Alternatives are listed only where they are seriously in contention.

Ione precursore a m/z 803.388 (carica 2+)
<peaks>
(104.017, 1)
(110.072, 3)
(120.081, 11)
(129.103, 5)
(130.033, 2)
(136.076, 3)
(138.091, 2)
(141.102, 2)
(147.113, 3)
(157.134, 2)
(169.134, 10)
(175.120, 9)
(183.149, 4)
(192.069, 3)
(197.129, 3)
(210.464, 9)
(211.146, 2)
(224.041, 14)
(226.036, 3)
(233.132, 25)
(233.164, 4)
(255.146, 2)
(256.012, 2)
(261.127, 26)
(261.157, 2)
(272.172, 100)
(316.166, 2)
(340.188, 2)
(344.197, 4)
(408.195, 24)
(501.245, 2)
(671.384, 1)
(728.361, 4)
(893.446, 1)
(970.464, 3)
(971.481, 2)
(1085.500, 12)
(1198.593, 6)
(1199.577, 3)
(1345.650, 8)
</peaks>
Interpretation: M(ox)LFIDNQNINDPR
Reliability: 0.99
Mods: oxidation on M1
Monoisotopic mass: 1604.7617 Da
Matched intensity: 74%
Bonds covered: 8 of 12
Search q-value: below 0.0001
Precursor neutral mass: 1604.761 Da
Order taken from the database: M1-L2, N6-Q7, N8-I9, N10-D11
What each peak is:
imm F 120.08
y1 175.12
b2-CH4SO 197.13
a2 233.13
y2-NH3 255.15
b2 261.13
y2 272.17
b3-CH4SO 344.20
b3 408.20
y4 501.25
y6 728.36
y8 970.46
y9 1085.50
y10 1198.59
y11 1345.65

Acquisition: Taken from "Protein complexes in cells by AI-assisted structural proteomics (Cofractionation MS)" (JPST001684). Sample source (organism): Bacillus subtilis subsp. subtilis str. 168. Recorded for this sample: strain: 168. Proteins were digested with trypsin. MS used: Q Exactive.